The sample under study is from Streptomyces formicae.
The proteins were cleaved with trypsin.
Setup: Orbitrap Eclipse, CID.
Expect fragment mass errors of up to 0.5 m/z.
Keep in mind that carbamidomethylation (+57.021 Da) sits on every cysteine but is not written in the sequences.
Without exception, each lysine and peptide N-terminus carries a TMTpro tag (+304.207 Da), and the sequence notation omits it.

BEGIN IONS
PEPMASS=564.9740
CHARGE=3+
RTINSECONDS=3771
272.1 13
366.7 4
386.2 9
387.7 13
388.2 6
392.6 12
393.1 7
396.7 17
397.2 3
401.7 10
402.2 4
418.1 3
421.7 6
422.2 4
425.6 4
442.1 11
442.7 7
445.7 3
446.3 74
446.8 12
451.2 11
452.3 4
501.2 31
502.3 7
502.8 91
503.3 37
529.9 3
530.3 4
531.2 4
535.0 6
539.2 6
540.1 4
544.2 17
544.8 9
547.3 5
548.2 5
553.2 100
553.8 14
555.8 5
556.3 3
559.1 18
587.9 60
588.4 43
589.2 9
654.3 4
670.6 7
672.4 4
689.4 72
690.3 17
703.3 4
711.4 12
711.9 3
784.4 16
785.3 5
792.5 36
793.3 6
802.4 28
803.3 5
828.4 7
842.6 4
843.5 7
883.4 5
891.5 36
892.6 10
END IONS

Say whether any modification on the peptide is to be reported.
No, none to report.

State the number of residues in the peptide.
Length: 13 residues.

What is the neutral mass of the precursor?
1691.900 Da, where the mass equals 3 times (m/z − 1.00728).

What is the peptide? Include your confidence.
LSDTAVLTSDNPR
Conf.: very strong, 99%

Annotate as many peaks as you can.
y2 +PR = 272.1 | y3 +N = 386.2 | y4 +D = 501.2 | y5 +S = 588.4 | y6 +T = 689.4 | y7 +L = 802.4 | y7 2+ = 401.7 | y8 2+ +V = 451.2 | b5 = 792.5 | b5 2+ = 396.7 | b6 +V = 891.5 | b6 2+ = 446.3 | b7 2+ +L = 502.8 | b8 2+ +T = 553.2 | b11 2+ +SDN = 711.4 | y7-H2O = 784.4 | b9-H2O 2+ = 587.9 | prec-H2O 3+ = 559.1 | y4 iso1 = 502.3 | y6 iso1 = 690.3 | y7-H2O iso1 = 785.3 | b5 iso1 = 793.3 | y7 iso1 = 803.3 | b6 iso1 = 892.6

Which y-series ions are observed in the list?
y2, y3, y4, y5, y6, y7 and y8.

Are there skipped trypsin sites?
No.

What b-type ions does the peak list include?
b5, b6, b7, b8 and b11.